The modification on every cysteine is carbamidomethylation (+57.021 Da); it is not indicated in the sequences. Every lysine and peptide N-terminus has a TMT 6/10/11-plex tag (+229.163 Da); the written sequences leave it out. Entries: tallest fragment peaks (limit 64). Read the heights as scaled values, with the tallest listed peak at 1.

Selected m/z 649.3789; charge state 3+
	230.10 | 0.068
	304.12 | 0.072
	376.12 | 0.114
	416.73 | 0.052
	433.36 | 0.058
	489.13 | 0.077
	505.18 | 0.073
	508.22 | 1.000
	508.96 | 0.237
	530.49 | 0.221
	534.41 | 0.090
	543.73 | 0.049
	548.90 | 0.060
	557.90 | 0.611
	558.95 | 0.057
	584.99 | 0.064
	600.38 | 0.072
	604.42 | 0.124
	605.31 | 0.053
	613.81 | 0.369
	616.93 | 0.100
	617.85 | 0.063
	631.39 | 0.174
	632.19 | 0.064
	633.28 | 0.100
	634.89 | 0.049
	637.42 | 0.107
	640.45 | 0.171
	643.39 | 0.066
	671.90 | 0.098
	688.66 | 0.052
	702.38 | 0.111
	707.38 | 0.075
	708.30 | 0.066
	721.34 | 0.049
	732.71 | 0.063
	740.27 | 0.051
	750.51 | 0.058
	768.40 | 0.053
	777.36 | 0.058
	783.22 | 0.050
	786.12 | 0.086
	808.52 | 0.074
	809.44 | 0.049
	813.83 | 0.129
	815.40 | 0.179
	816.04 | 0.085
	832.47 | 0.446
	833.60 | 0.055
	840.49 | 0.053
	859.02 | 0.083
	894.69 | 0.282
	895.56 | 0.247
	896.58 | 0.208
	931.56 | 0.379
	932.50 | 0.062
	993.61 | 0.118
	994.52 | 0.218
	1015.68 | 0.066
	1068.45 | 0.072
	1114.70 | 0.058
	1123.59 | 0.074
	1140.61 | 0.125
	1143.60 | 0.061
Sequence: SPEKDVPMVEK (near certain)
Modified residues: only the fixed ones
Chemical formula: C78[13C]12H151N16[15N]3O25S
Mass error: -0.7 ppm
Matched intensity: 43%
Bond coverage: 6 of 10
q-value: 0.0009
Stretches of unproven order: S1-E3, K4-D5, P7-M8
Fragment assignments:
  508.22 b5^2
  557.90 b6^2
  832.47 y5
  931.56 y6
  815.40 y10^2 or y5-17
  604.42 y3
  376.12 y1
  702.38 y8^2
  671.90 b8^2
  786.12 b10^2
  505.18 y2
  1015.68 b5
  932.50 y6 13C
  1114.70 b6
  833.60 y5 13C
  605.31 y3 13C
  416.73 y5^2
  721.34 b9^2

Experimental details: Biological source: Homo sapiens. Recorded for this sample: fraction: 2. Proteins were cut into peptides with trypsin. Fragmentation was carried out by CID, with Orbitrap Fusion Lumos as the instrument. Fragments were measured at unit resolution, so match them within 0.5 m/z.